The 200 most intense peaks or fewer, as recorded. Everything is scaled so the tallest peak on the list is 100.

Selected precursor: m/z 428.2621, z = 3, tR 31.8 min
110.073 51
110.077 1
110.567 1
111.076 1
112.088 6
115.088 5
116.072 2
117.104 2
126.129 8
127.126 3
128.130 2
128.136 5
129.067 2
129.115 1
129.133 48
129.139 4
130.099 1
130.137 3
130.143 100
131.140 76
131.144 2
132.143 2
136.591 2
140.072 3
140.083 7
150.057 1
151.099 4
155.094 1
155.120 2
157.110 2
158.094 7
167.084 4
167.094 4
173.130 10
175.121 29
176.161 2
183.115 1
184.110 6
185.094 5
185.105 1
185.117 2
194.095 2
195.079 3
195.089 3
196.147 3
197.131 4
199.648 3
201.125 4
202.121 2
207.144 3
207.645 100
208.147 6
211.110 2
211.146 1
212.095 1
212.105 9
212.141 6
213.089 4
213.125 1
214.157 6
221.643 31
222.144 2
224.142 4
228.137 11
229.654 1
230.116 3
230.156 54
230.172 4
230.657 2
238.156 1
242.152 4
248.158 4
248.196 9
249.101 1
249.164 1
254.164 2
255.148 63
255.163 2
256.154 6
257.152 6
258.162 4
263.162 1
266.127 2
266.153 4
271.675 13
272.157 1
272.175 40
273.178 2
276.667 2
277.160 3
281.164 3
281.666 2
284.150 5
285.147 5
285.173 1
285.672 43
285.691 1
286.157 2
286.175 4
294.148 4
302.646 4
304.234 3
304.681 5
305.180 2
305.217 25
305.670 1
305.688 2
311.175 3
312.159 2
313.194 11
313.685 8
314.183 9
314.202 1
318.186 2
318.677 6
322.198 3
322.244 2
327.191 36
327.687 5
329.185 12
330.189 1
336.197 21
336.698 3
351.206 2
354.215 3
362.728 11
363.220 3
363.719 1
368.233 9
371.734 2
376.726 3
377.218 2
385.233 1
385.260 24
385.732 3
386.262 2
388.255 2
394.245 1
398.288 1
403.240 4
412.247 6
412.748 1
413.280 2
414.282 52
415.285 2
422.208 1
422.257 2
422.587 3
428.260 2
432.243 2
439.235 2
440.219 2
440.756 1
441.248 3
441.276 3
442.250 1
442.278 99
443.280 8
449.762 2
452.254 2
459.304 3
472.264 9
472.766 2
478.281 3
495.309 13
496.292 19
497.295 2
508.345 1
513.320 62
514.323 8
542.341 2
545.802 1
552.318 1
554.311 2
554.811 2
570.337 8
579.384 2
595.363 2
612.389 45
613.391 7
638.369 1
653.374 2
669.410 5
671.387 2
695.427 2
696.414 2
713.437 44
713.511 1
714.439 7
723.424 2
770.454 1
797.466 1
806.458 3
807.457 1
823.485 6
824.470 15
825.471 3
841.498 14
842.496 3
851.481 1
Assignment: [TMTpro]-HQTVQLPR (confidence 99%)
Molecular formula: C50[13C]7H96N16[15N]2O15
Mass error: +13.0 ppm
Share of listed intensity explained: 71%
Bond coverage: 7 of 7
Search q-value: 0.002
Observed mass: 1281.764 Da
Order not shown by the fragments: none
Labelled peaks: 175.121 is y(1); 272.175 is y(2); 136.591 is y(2)^2; 385.260 is y(3); 513.320 is y(4); 612.389 is y(5); 713.437 is y(6); 841.498 is y(7); 442.278 is b(1); 221.643 is b(1)^2; 570.337 is b(2); 285.672 is b(2)^2; 671.387 is b(3); 336.197 is b(3)^2; 770.454 is b(4); 385.732 is b(4)^2; 449.762 is b(5)^2; 157.110 is y(1)-18; 158.094 is y(1)-17; 254.164 is y(2)-18; 255.148 is y(2)-17; 368.233 is y(3)-17; 495.309 is y(4)-18; 496.292 is y(4)-17; 595.363 is y(5)-17; 695.427 is y(6)-18; 696.414 is y(6)-17; 823.485 is y(7)-18; 824.470 is y(7)-17; 412.247 is y(7)-18^2; 276.667 is b(2)-18^2; 277.160 is b(2)-17^2; 653.374 is b(3)-18; 327.191 is b(3)-18^2; 327.687 is b(3)-17^2; 376.726 is b(4)-18^2; 377.218 is b(4)-17^2; 440.756 is b(5)-18^2; 441.248 is b(5)-17^2; 414.282 is a(1); 542.341 is a(2); 422.257 is precursor-18^3; 422.587 is precursor-17^3; 428.260 is precursor^3; 173.130 is internal TV-28; 183.115 is internal TV-18; 201.125 is internal TV; 202.121 is internal QT-28; 211.146 is internal LP; 212.105 is internal QT-18; 214.157 is internal QL-28; 228.137 is internal VQ; 230.116 is internal QT; 242.152 is internal QL; 311.175 is internal QTV-18; 329.185 is internal QTV; 110.073 is immonium H; 112.088 is immonium R-17; 129.115 is immonium R; 305.217 is intact tag; 126.129 is reporter ion; 127.126 is reporter ion; 128.130 is reporter ion; 128.136 is reporter ion; 129.133 is reporter ion; 129.139 is reporter ion; 130.137 is reporter ion; 130.143 is reporter ion; 131.140 is reporter ion; 131.144 is reporter ion; 132.143 is reporter ion; 111.076 is immonium H isotope; 222.144 is b(1)^2 isotope; 256.154 is y(2)-17 isotope; 273.178 is y(2) isotope; 286.175 is b(2)^2 isotope; 330.189 is internal QTV isotope; 336.698 is b(3)^2 isotope; 386.262 is y(3) isotope; 412.748 is y(7)-18^2 isotope; 415.285 is a(1) isotope; 443.280 is b(1) isotope; 497.295 is y(4)-17 isotope; 514.323 is y(4) isotope; 613.391 is y(5) isotope; 714.439 is y(6) isotope; 825.471 is y(7)-17 isotope; 842.496 is y(7) isotope

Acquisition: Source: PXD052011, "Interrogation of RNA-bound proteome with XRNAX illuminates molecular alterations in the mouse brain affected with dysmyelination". The sample was sourced from Mus musculus. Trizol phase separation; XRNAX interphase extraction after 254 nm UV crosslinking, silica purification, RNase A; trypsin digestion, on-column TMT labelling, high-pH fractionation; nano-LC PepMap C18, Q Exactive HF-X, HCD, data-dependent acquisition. The sample: material: whole brain. Protein digestion was performed with trypsin. Instrument: Q Exactive HF-X (fragmentation by HCD).